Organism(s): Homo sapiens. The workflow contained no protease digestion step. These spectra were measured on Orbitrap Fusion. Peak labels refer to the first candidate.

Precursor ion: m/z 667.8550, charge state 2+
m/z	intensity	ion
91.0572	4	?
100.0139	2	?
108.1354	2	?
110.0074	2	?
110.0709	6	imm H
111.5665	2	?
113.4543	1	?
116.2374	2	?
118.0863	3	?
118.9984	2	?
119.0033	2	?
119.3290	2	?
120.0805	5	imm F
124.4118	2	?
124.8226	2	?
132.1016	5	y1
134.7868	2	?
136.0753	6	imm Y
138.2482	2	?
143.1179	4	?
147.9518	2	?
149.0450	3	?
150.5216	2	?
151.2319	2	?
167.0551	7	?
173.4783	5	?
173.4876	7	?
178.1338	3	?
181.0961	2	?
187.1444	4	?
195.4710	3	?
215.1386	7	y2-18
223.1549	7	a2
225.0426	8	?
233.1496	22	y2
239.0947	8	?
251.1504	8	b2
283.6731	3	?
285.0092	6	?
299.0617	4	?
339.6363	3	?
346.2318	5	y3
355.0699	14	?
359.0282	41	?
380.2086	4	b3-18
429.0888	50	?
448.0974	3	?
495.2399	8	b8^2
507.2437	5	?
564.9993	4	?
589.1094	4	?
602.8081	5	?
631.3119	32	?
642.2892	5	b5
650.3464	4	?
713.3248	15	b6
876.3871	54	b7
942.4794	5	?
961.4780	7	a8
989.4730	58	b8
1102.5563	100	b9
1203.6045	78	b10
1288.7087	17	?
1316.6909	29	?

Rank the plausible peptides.
  HLFEDAYLLTL - firm